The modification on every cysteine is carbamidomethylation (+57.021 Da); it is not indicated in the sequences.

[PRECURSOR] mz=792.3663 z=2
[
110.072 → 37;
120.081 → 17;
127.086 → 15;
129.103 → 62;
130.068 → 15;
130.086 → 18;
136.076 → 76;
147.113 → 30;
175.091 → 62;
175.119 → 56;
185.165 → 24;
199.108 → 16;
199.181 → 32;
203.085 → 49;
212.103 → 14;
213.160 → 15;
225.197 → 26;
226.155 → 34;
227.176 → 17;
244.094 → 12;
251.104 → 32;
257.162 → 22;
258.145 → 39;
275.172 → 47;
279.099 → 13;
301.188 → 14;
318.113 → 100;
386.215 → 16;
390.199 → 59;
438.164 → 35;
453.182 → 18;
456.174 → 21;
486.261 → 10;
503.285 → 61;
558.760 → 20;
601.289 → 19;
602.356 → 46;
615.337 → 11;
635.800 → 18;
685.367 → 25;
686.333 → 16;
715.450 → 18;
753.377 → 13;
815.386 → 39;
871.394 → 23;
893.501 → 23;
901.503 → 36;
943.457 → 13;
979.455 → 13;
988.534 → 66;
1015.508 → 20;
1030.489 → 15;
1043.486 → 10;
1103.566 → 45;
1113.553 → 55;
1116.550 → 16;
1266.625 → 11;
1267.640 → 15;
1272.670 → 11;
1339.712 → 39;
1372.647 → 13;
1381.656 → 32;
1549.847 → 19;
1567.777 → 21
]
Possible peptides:
* MAEYDSGDIVIDQK	probable
Mods: none | Formula: C67H106N16O26S | Theoretical neutral mass: 1582.7185 Da | Intensity explained: 33% | Bonds covered: 6 of 13 | Source protein: NAD-capped RNA hydrolase NudC (nudC, A0A2T4Y632) | Measured neutral mass: 1582.718 Da | Order not shown by the fragments: M1-A2, E3-I9
What each peak is: y1 at 147.113 | y2 at 275.172 | y3 at 390.199 | y4 at 503.285 | y5 at 602.356 | y12 at 1381.656 | b2 at 203.085 | y1-H2O at 129.103 | y1-NH3 at 130.086 | y2-H2O at 257.162 | y2-NH3 at 258.145 | y4-NH3 at 486.261 | a2 at 175.091 | imm Y at 136.076

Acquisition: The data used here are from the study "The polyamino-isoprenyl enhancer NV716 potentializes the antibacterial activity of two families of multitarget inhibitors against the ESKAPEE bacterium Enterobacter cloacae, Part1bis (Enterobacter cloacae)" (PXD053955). The sample originates from Enterobacter cloacae. Digested with trypsin. What were the spectra measured on? Q Exactive Plus. These are deconvoluted peaks, so an ion of higher charge, the precursor included, can appear at its 1+ m/z.